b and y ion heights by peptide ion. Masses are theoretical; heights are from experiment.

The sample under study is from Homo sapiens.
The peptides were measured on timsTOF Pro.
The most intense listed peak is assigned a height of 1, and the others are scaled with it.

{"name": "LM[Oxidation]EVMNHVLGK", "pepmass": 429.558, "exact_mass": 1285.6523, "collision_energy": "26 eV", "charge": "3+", "msms": {"204.1343": [0.790, "y2"], "261.1267": [0.503, "b2"], "317.2183": [0.701, "y3"], "390.1693": [0.510, "b3"], "399.7182": [0.611, "y7^2+"], "416.2867": [0.529, "y4"], "449.2524": [1.000, "y8^2+"], "489.2378": [0.484, "b4"], "513.7737": [0.510, "y9^2+"], "553.3456": [0.885, "y5"], "587.2914": [0.937, "y10^2+"], "620.2783": [0.363, "b5"], "667.3886": [0.331, "y6"], "734.3212": [0.420, "b6"], "798.4291": [0.331, "y7"], "897.4975": [0.293, "y8"], "970.4485": [0.452, "b8"], "1026.5400": [0.433, "y9"]}}

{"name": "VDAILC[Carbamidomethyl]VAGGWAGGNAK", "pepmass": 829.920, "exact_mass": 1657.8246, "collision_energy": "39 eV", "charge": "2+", "msms": {"215.1026": [0.178, "b2"], "286.1397": [1.000, "b3"], "389.2143": [0.429, "y4"], "399.2238": [0.653, "b4"], "446.2358": [0.630, "y5"], "512.3079": [0.653, "b5"], "517.2729": [0.324, "y6"], "672.3385": [0.616, "b6"], "703.3522": [0.192, "y7"], "760.3737": [0.580, "y8"], "771.4069": [0.375, "b7"], "817.3951": [0.849, "y9"], "842.4440": [0.297, "b8"], "888.4323": [0.598, "y10"], "899.4655": [0.388, "b9"], "956.4870": [0.210, "b10"], "987.5007": [0.173, "y11"], "1142.5663": [0.279, "b11"], "1147.5312": [0.361, "y12"], "1213.6034": [0.420, "b12"], "1260.6154": [0.169, "y13"]}}

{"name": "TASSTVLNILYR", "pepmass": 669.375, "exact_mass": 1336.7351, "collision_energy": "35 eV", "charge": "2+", "msms": {"338.1823": [0.251, "y2"], "347.1561": [0.254, "b4"], "448.2038": [0.198, "b5"], "451.2664": [0.413, "y3"], "547.2722": [0.245, "b6"], "564.3504": [0.174, "y4"], "660.3563": [0.207, "b7"], "678.3933": [0.932, "y5"], "791.4774": [1.000, "y6"], "887.4833": [0.189, "b9"], "890.5458": [0.274, "y7"], "991.5935": [0.481, "y8"], "1078.6255": [0.572, "y9"], "1165.6576": [0.118, "y10"], "1236.6947": [0.100, "y11"]}}

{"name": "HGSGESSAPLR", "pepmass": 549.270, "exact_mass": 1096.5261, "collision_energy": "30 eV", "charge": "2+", "msms": {"385.2558": [1.000, "y3"], "543.3250": [0.639, "y5"], "816.4210": [0.208, "y8"], "903.4531": [0.708, "y9"], "960.4745": [0.590, "y10"]}}

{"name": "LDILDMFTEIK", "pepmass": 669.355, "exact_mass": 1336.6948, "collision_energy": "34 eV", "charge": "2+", "msms": {"229.1183": [1.000, "b2"], "342.2024": [0.811, "b3"], "455.2864": [0.621, "b4"], "490.2871": [0.606, "y4"], "570.3134": [0.515, "b5"], "637.3555": [0.568, "y5"], "768.3961": [0.576, "y6"], "883.4230": [0.545, "y7"], "996.5070": [0.864, "y8"], "1078.5126": [0.409, "b9"], "1109.5911": [0.409, "y9"]}}

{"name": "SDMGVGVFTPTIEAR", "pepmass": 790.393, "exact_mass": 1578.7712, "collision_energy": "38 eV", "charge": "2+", "msms": {"375.1987": [0.647, "y3"], "391.1282": [0.846, "b4"], "490.1966": [0.577, "b5"], "547.2181": [0.583, "b6"], "646.2865": [0.814, "b7"], "686.3832": [1.000, "y6"], "787.4308": [0.404, "y7"], "793.3549": [0.494, "b8"], "934.4993": [0.789, "y8"], "991.4553": [0.481, "b10"], "1033.5676": [0.372, "y9"], "1090.5891": [0.654, "y10"], "1189.6576": [0.436, "y11"], "1246.6790": [0.372, "y12"]}}

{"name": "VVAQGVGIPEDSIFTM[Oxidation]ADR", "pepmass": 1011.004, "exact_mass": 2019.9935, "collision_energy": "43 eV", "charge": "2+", "msms": {"398.2398": [0.619, "b4"], "455.2613": [0.233, "b5"], "554.3297": [1.000, "b6"], "609.2661": [0.399, "y5"], "611.3511": [0.619, "b7"], "724.4352": [0.816, "b8"], "756.3345": [0.179, "y6"], "869.4186": [0.323, "y7"], "956.4506": [0.381, "y8"], "1071.4775": [0.251, "y9"], "1297.5729": [0.121, "y11"]}}

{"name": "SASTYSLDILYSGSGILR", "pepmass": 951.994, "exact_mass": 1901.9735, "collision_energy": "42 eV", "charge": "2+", "msms": {"246.1084": [0.922, "b3"], "288.2030": [0.387, "y2"], "347.1561": [0.570, "b4"], "458.3085": [0.077, "y4"], "510.2195": [0.063, "b5"], "597.2515": [0.507, "b6"], "602.3621": [0.430, "y6"], "689.3940": [1.000, "y7"], "710.3356": [0.697, "b7"], "825.3625": [0.655, "b8"], "852.4574": [0.556, "y8"], "938.4465": [0.310, "b9"], "965.5414": [0.753, "y9"], "1051.5306": [0.458, "b10"], "1078.6255": [0.486, "y10"], "1193.6525": [0.253, "y11"], "1214.5940": [0.373, "b11"], "1306.7366": [0.620, "y12"], "1393.7686": [0.768, "y13"], "1556.8319": [0.479, "y14"]}}